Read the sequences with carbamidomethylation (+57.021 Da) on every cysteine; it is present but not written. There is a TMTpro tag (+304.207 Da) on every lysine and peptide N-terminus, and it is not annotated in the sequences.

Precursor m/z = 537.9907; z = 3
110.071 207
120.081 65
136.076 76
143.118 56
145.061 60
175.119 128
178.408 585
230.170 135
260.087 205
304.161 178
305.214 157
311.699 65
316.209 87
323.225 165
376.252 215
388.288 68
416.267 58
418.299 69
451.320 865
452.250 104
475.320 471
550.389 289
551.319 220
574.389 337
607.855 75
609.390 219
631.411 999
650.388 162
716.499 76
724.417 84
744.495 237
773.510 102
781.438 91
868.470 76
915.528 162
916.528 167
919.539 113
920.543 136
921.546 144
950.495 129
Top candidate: AVVGLSGDASK, probability 99%
Modifications: only the fixed ones
Molecular formula: C58[13C]14H124N14[15N]4O22
Monoisotopic mass: 1610.9489 Da
Intensity explained: 52%
Bond coverage: 9 of 10
Taxon: Homo sapiens
Order taken from the database: A9-S10
Assigned peaks: y1 = 451.320 | y3 = 609.390 | y4 = 724.417 | y5 = 781.438 | y6 = 868.470 | b1 = 376.252 | b2 = 475.320 | b3 = 574.389 | b4 = 631.411 | b5 = 744.495 | a5 = 716.499 | internal-SG = 145.061 | internal-SGD = 260.087 | tag ion = 305.214

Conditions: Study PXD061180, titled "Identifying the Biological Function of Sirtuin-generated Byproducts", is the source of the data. Species: Homo sapiens. Experimental condition: strain: HCT116; material: cell lysate; extract: soluble fraction after 48-58 °C heat gradient; multiplexed treatments: water control, O-acetyl-ADP-ribose, ADP-ribose, nicotinamide, NAD, AMP (1 mM each). For digestion, trypsin was used. Run on Orbitrap Fusion Lumos, fragmented with HCD.